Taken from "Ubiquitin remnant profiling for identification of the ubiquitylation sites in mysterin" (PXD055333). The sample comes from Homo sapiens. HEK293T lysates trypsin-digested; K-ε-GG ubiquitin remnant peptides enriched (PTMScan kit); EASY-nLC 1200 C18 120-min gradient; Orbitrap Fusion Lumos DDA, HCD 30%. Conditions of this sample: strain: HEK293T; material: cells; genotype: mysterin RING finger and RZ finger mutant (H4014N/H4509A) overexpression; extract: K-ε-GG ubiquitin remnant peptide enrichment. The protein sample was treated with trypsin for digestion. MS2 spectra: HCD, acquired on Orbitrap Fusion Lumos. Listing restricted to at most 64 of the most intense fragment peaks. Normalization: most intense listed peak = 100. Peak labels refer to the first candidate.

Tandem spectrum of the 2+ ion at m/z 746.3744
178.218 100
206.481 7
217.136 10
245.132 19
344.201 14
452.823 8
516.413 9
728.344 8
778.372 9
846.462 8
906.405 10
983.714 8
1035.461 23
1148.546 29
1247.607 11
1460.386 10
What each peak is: 217.136 [a2]; 245.132 [b2]; 344.201 [b3]; 778.372 [y5]; 906.405 [y6]; 1035.461 [y7]; 1148.546 [y8]; 1247.607 [y9]
ID: MLVIEQC(+57.02)K(+114.04)NSR (firm)
Modified residues: carbamidomethylation on C7 and a diglycine remnant of ubiquitin on K8
Elemental formula: C60H106N20O20S2
Calculated mass: 1490.7334 Da
Mass error: +0.6 ppm
Bonds covered: 5 of 10
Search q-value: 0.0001
Residues the ladder does not order: M1-L2, C7-R11